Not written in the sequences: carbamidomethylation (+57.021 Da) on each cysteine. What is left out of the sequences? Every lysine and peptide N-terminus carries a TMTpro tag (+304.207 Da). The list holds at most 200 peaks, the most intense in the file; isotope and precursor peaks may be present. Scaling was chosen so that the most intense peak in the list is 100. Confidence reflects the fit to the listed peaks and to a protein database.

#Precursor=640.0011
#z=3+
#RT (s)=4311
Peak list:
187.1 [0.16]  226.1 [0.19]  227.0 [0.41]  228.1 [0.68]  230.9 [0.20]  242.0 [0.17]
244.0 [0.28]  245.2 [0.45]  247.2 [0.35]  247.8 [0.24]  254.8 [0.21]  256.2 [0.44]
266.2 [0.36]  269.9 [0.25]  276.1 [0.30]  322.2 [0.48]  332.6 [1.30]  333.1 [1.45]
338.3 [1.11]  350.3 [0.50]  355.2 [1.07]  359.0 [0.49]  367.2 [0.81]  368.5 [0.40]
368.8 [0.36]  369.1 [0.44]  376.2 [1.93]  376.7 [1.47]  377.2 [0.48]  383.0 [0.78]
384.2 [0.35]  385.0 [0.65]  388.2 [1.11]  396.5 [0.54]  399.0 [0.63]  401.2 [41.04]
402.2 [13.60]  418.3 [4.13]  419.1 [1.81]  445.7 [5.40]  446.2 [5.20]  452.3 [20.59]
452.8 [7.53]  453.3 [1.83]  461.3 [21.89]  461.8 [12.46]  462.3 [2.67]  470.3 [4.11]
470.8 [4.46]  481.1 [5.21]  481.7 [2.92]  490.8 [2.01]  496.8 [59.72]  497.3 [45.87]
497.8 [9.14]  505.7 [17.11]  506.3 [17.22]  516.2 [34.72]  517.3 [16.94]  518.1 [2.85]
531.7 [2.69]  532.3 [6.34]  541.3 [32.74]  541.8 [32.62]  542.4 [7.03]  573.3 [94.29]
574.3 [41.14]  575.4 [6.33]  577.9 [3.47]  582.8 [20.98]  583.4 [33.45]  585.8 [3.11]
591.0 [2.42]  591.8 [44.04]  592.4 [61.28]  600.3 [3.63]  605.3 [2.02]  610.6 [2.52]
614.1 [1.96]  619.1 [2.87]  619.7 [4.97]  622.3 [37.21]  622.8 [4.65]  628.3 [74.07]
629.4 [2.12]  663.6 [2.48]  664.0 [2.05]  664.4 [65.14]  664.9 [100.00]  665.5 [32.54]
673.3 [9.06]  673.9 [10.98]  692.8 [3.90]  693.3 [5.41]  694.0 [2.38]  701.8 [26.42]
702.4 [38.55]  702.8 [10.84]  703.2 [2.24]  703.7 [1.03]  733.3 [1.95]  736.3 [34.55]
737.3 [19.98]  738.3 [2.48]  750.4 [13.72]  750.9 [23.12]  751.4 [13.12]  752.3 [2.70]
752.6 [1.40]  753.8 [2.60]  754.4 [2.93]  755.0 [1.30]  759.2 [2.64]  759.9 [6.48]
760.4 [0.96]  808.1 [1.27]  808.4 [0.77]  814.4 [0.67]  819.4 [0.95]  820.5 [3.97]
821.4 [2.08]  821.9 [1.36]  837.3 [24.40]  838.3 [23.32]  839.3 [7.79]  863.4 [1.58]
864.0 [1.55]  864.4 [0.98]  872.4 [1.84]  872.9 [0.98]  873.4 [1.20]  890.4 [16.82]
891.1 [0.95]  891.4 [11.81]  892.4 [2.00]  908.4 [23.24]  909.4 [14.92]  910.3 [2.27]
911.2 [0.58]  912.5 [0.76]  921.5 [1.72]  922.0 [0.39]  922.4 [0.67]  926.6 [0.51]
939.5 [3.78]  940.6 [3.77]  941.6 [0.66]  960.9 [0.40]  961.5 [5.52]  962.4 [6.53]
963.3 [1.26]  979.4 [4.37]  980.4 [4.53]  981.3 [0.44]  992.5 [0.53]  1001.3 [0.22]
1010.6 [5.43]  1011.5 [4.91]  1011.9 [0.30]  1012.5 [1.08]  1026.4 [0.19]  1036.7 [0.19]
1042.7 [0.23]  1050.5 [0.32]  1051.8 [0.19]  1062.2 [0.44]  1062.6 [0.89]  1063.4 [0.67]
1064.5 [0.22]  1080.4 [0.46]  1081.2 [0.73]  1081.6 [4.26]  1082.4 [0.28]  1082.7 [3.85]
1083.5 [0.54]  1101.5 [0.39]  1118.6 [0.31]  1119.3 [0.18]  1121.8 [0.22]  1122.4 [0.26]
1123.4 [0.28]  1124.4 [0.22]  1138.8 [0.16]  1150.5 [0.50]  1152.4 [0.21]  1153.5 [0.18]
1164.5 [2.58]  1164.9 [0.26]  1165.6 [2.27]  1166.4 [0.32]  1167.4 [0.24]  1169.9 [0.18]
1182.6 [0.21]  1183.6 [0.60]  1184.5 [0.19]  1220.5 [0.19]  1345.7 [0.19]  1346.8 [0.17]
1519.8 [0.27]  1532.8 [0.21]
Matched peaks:
401.2  y3 +PER
516.2  y4 +D
573.3  y5 +G
736.3  y6 +Y
837.3  y7 +T
908.4  y8 +A
979.4  y9 +A
750.9  y14²⁺
418.3  b1 +I
664.4  b3 +VF
939.5  b6 +SST
1010.6  b7 +A
506.3  b7²⁺
1081.6  b8 +A
591.8  b9²⁺ +T
673.3  b10²⁺ +Y
702.4  b11²⁺ +G
890.4  y8-H2O
961.5  y9-H2O
962.4  y9-NH3
820.5  b5-H2O
496.8  b7-H2O²⁺
582.8  b9-H2O²⁺
750.4  b12-H2O²⁺
402.2  y3 13C
574.3  y5 13C
737.3  y6 13C
821.4  b5-H2O 13C
909.4  y8 13C
963.3  y9-NH3 13C
Leading candidate: IVFSSTAATYGDPER - near certain
Elemental formula: C79[13C]7H133N19[15N]2O28
Error: +0.5 ppm
Share of listed intensity explained: 44%
Backbone bonds with an ion: 9 of 14
Protein match: UDP-glucose 4-epimerase (KY5_0697c, A0A291Q2J6)
Order not shown by the fragments: V2-F3, S4-T6, P13-R15

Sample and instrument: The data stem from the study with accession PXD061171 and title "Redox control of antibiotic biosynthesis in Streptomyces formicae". The sample material stems from Streptomyces formicae. Sample conditions: material: whole-cell biomass; medium: SFM agar; time: 5 days growth. Digest: trypsin. How were the spectra acquired? On Orbitrap Eclipse, using CID. Expect fragment mass errors of up to 0.5 m/z.